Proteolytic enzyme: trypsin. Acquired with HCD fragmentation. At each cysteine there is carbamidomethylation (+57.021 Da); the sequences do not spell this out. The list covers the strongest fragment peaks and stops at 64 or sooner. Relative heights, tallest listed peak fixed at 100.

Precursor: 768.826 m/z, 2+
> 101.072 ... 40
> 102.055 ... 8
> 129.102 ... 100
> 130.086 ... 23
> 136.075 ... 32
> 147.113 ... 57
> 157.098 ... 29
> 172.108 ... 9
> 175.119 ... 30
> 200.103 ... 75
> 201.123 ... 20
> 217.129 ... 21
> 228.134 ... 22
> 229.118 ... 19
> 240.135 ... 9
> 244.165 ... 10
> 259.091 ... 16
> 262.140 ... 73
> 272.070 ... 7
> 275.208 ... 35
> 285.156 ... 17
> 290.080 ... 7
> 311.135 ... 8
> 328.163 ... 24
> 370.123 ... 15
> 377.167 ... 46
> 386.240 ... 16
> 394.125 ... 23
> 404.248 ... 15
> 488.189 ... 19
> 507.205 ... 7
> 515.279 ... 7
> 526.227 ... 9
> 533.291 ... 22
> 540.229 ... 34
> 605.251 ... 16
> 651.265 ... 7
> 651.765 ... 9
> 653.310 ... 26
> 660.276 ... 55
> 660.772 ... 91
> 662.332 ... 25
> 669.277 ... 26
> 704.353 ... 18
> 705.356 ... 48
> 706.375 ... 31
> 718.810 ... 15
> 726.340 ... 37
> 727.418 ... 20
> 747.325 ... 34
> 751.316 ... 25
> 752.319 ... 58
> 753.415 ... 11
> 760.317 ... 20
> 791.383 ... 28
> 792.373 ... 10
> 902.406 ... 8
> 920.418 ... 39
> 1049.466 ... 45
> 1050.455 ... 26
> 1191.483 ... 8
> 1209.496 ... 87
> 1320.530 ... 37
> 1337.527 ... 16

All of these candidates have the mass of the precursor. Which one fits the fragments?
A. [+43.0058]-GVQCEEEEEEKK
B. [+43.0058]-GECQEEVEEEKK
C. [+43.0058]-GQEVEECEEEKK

It is A, [+43.0058]-GVQCEEEEEEKK.

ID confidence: 0.90
Fragment ions: Imm-Q (101.072), Imm-E (102.055), y1-H2O (129.102), y1-NH3 (130.086), y1 (147.113), a2 (172.108), b2 (200.103), internal VQ (228.134), internal EE (259.091), internal CE-H2O (272.070), y2 (275.208), internal CE (290.080), b3-NH3 (311.135), b3 (328.163), y3-H2O (386.240), y3 (404.248), b4 (488.189), y4-H2O (515.279), y4 (533.291), y9++ (605.251), y10-H2O++ (660.276), y10-NH3++ (660.772), y5 (662.332), y10++ (669.277), y11++ (718.810), p-NH3++ (760.317), y6 (791.383), y7-H2O (902.406), y7 (920.418), y8 (1049.466), y9-H2O (1191.483), y9 (1209.496), y10-NH3 (1320.530), y10 (1337.527)